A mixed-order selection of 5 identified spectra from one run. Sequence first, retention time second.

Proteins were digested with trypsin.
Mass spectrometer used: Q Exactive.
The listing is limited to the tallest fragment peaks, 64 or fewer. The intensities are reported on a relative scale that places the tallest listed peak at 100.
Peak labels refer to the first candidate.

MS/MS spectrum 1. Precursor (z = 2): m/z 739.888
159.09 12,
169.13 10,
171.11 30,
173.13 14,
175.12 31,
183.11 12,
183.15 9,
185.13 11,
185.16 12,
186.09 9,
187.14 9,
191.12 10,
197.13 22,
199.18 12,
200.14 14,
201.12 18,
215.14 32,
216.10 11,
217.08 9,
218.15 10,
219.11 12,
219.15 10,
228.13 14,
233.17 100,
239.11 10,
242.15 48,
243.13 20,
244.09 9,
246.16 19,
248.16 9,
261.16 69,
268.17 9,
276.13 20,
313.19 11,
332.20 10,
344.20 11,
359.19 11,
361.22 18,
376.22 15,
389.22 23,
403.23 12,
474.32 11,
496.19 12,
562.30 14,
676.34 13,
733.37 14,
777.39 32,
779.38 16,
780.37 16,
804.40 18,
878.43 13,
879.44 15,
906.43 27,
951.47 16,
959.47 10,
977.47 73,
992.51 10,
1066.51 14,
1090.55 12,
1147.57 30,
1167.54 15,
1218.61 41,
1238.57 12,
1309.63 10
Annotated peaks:
248.16 y2 +TK
376.22 y3 +Q
562.30 y4 +W
676.34 y5 +N
777.39 y6 +T
906.43 y7 +E
977.47 y8 +A
1090.55 y9 +I
1147.57 y10 +G
1218.61 y11 +A
261.16 b2 +LF
332.20 b3 +A
389.22 b4 +G
359.19 y3-NH3
959.47 y8-H2O
233.17 a2
361.22 a4
171.11 int GI
185.13 int IA
191.12 int FA-CO
216.10 int TN
219.11 int FA
242.15 int AGI
276.13 int FAG
313.19 int AGIA
159.09 imm W
Best match: LFAGIAETNWQTK, probability 0.99
Elution time: 93.9 minutes

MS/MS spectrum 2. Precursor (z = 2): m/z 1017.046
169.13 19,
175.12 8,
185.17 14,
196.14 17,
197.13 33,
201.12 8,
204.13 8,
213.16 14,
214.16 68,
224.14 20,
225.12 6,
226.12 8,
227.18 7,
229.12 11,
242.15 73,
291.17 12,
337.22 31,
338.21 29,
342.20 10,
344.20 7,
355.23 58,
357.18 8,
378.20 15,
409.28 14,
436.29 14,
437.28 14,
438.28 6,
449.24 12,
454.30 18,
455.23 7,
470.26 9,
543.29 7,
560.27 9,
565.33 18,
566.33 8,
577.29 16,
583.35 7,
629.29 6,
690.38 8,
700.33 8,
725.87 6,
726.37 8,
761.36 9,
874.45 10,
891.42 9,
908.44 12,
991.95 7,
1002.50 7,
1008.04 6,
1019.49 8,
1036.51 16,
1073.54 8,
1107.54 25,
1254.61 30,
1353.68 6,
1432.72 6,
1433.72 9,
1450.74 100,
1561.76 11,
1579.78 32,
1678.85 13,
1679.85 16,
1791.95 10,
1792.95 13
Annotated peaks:
204.13 y2 +GK
291.17 y3 +S
378.20 y4 +S
449.24 y5 +A
577.29 y6 +Q
690.38 y7 +I
908.44 y8 +W[Dioxidation]
1036.51 y9 +Q
1107.54 y10 +A
1254.61 y11 +F
1353.68 y12 +V
1450.74 y13 +P
725.87 y13^2
1579.78 y14 +E
1678.85 y15 +V
242.15 b2 +QI
355.23 b3 +L
454.30 b4 +V
583.35 b5 +E
560.27 y6-NH3
891.42 y8-NH3
1019.49 y9-NH3
1432.72 y13-H2O
1561.76 y14-H2O
224.14 b2-H2O
225.12 b2-NH3
337.22 b3-H2O
338.21 b3-NH3
436.29 b4-H2O
437.28 b4-NH3
565.33 b5-H2O
214.16 a2
1008.04 prec-H2O^2
169.13 int PV-CO
185.17 int LV-CO
197.13 int PV
201.12 int VE-CO
213.16 int LV
227.18 int IL
229.12 int VE
342.20 int LVE
344.20 int PVF
543.29 int PVFAQ
761.36 int PVFAQW[Dioxidation]
726.37 y13^2 isotope
1433.72 y13-H2O isotope
1679.85 y15 isotope
Best match: QILVEPVFAQW[Dioxidation]IQASSGK, probability 0.90
Elution time: 139.2 minutes

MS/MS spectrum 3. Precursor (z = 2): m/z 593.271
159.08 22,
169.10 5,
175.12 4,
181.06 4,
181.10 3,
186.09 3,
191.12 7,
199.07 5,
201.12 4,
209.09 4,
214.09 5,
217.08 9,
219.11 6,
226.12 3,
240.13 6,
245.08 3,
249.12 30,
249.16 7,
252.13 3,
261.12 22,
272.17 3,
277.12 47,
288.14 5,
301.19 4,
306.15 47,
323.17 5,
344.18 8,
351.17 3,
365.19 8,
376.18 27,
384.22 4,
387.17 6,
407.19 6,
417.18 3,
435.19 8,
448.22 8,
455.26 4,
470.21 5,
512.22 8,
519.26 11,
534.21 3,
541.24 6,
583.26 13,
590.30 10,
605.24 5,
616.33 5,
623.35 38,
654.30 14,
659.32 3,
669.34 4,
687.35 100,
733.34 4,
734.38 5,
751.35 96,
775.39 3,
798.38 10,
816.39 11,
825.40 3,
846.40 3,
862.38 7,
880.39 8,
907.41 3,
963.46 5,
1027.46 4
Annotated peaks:
365.19 y3 +M[Oxidation]AK
583.26 y5 +SM
654.30 y6 +A
751.35 y7 +P
376.18 y7^2
880.39 y8 +E
1027.46 y9 +F
159.08 b2 +SA
306.15 b3 +F
435.19 b4 +E
201.12 y2-NH3
301.19 y3-CH4SO
519.26 y5-CH4SO
590.30 y6-CH4SO
687.35 y7-CH4SO
733.34 y7-H2O
344.18 y7-CH4SO^2
816.39 y8-CH4SO
862.38 y8-H2O
963.46 y9-CH4SO
541.24 y10-NH3^2
417.18 b4-H2O
407.19 a4
387.17 int PASM
534.21 int PASMM[Oxidation]
605.24 int PASMM[Oxidation]A
Best match: SAFEPASMM[Oxidation]AK, probability 0.95
Elution time: 33.8 minutes

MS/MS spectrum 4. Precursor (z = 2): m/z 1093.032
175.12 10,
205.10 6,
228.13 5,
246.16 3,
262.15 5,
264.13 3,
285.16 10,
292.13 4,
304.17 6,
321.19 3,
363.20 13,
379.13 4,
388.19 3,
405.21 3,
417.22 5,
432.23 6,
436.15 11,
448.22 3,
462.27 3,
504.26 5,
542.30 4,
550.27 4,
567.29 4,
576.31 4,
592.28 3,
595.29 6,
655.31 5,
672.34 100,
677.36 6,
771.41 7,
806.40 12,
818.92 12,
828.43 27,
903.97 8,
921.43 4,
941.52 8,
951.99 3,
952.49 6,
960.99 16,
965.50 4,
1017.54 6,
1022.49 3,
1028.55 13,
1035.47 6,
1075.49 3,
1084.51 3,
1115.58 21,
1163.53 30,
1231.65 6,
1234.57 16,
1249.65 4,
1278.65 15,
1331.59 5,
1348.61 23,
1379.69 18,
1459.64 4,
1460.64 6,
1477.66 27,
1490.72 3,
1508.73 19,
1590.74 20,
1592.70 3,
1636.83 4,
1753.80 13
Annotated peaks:
175.12 y1 +R
246.16 y2 +A
417.22 y4 +GN
504.26 y5 +S
672.34 y7 +PA
771.41 y8 +V
828.43 y9 +G
941.52 y10 +L
1028.55 y11 +S
1115.58 y12 +S
1278.65 y13 +Y
1379.69 y14 +T
1508.73 y15 +E
1636.83 y16 +K
818.92 y16^2
903.97 y18^2 +GL
960.99 y19^2 +N
1017.54 y20^2 +L
379.13 b3 +C[Trioxidation]LN
436.15 b4 +G
655.31 y7-NH3
1490.72 y15-H2O
951.99 y19-H2O^2
952.49 y19-NH3^2
1084.51 prec-NH3^2
228.13 int LN
285.16 int LNG
Best match: C[Trioxidation]LNGLKETYSSLGVPASGNAR, probability 0.90
Elution time: 92.6 minutes

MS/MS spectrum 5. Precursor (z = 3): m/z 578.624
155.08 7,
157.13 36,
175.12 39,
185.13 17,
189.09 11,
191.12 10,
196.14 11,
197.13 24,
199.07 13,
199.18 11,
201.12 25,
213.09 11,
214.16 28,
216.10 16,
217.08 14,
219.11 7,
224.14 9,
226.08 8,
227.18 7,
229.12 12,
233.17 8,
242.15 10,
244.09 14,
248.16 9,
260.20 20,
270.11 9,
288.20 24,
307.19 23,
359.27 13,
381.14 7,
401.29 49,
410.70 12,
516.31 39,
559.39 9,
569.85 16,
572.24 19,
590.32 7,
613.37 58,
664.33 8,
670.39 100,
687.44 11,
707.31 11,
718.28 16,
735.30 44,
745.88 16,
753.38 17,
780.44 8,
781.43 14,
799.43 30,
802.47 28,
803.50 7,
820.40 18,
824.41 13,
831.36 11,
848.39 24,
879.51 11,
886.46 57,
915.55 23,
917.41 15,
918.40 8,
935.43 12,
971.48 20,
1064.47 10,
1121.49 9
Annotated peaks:
175.12 y1 +R
288.20 y2 +L
401.29 y3 +I
516.31 y4 +D
613.37 y5 +P
307.19 y5^2
670.39 y6 +G
799.43 y7 +Q[Deamidated]
886.46 y8 +S
745.88 y13^2
244.09 b2 +NE
572.24 b5 +GRD
735.30 b6 +Y
848.39 b7 +L
935.43 b8 +S
1064.47 b9 +Q[Deamidated]
1121.49 b10 +G
781.43 y7-H2O
226.08 b2-H2O
718.28 b6-NH3
831.36 b7-NH3
917.41 b8-H2O
918.40 b8-NH3
216.10 a2
707.31 a6
820.40 a7
155.08 int GP
189.09 int SQ[Deamidated]-CO
199.07 int SQ[Deamidated]-H2O
199.18 int IL-CO
201.12 int LS
213.09 int PD
217.08 int SQ[Deamidated]
227.18 int IL
229.12 int DI
270.11 int GPD
Best match: NEGRDYLSQ[Deamidated]GPDILR, probability 0.99
Elution time: 80.8 minutes